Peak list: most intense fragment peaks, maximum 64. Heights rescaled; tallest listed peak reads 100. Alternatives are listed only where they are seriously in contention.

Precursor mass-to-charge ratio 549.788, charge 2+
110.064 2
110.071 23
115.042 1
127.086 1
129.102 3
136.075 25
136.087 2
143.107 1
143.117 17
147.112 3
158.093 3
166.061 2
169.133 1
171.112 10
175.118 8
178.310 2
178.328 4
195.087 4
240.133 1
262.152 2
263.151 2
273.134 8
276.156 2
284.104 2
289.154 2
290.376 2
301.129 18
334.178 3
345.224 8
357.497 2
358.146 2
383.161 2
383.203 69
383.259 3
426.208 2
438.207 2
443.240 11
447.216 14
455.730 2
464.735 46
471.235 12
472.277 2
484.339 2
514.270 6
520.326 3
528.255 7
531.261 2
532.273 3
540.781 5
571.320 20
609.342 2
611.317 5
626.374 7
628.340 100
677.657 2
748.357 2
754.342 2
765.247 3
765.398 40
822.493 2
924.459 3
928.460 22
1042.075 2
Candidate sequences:
1) AVYHGPEGLR (99%)
PTMs: none | Chemical formula: C49H75N15O14 | Share of listed intensity explained: 83% | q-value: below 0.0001 | Neutral mass: 1097.561 Da | Residues whose order the peaks leave open: P6-E7, G8-L9
Fragment annotation: 628.340 is y6, 383.203 is y7^2, 464.735 is y8^2, 765.398 is y7, 136.075 is imm(Y), 110.071 is imm(H), 928.460 is y8, 571.320 is y5, 301.129 is int(YH), 143.117 is a2, 471.235 is b4, 443.240 is a4, 171.112 is b2, 345.224 is y3, 273.134 is int(YH-CO), 175.118 is y1, 528.255 is b5, 514.270 is y9^2, 540.781 is p-H2O^2, 611.317 is y6-NH3, 195.087 is int(HG), 924.459 is b9, 158.093 is y1-NH3, 334.178 is b3, 455.730 is y8-H2O^2

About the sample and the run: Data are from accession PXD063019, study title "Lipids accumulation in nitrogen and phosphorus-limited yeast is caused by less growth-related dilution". The study covers Yarrowia lipolytica and Rhodotorula toruloides. Sample conditions: strain: IFO0880; material: cells; method: label-free data-dependent acquisition, Orbitrap Fusion Lumos. Digested with trypsin. The fragments were produced by HCD.